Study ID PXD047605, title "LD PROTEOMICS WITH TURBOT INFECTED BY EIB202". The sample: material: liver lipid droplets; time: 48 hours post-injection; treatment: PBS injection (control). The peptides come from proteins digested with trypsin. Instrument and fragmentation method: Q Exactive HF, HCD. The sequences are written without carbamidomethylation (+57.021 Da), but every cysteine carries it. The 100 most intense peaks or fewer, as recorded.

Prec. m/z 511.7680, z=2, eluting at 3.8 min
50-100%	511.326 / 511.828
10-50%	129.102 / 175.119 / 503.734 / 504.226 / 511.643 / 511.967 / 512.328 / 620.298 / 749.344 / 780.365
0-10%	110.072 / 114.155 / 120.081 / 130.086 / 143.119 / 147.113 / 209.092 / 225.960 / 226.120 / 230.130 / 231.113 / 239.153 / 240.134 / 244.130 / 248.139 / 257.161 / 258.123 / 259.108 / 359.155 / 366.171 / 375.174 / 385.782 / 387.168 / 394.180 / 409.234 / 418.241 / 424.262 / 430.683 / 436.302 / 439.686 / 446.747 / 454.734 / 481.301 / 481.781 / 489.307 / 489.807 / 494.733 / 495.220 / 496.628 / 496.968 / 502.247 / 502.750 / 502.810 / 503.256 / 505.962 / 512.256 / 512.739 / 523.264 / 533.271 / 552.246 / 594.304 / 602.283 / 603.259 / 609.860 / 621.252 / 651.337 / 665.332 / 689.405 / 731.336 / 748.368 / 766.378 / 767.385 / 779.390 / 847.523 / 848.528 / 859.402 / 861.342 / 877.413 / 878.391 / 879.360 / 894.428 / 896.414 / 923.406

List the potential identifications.
- KQTIGTSCK: confident

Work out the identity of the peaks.
129.102,y1-18
749.344,y7-17
665.332,y6
766.378,y7
894.428,y8
495.220,y4
552.246,y5
503.256,p-17(2+)
240.134,b2-17
375.174,y7-17(2+)
767.385,y7 13C
147.113,y1
877.413,y8-17
859.402,b8-17
130.086,y1-17
394.180,y3
239.153,b2-18
748.368,y7-18
257.161,b2
Probably mixed in: QFESDRDK (2+, m/z 512.74): y3 418.241, y4 533.271, y5 620.298, y7 896.414